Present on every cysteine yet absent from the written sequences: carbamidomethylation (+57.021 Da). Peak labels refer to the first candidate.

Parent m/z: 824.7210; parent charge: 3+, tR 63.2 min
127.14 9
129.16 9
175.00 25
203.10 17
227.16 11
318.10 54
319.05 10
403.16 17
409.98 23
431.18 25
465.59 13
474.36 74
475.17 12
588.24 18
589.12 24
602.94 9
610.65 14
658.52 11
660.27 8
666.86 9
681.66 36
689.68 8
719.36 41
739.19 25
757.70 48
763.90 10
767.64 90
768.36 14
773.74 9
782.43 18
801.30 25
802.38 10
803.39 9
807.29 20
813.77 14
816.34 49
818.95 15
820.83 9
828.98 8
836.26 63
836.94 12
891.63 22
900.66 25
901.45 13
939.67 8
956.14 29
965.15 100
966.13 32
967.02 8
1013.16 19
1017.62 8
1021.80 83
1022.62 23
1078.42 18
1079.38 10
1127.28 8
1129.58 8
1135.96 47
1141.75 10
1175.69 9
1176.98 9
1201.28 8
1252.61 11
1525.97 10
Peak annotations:
175.00 y1 or a2
203.10 b2
318.10 b3
403.16 a4
409.98 y6(2+)
431.18 b4
474.36 y7(2+)
588.24 y9(2+)
681.66 y17(3+)
719.36 y18(3+)
739.19 y12(2+)
757.70 y19(3+)
767.64 y13(2+)
801.30 y20(3+) or y6-17
836.26 y14(2+)
891.63 y15-18(2+)
900.66 y15(2+)
956.14 y16-18(2+)
965.15 y16(2+)
1021.80 y17(2+)
1078.42 y18(2+)
1135.96 y19(2+)
1175.69 y9
1201.28 y20(2+)
Proposed peptide: AMDILEEHGSVDLDEREATWR, confident, 99%
Calculated mass: 2471.1387 Da
Mass error: +1.0 ppm
Share of listed intensity explained: 64%
Bond coverage: 12 of 20
Order taken from the database: S10-D12, L13-D14, R16-R21

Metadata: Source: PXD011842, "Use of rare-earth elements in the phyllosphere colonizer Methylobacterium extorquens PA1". Taxonomy: Methylorubrum extorquens PA1. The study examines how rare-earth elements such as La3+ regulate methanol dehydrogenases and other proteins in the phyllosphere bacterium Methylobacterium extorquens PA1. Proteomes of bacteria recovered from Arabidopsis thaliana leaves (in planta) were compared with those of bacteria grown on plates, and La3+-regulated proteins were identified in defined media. The sample: strain: PA1; material: bacterial cells; setting: in planta (Arabidopsis thaliana phyllosphere). Proteolytic enzyme: trypsin. The spectra come from Orbitrap Fusion, and fragmentation was by HCD. Fragment masses are of low resolution, good to about 0.5 m/z.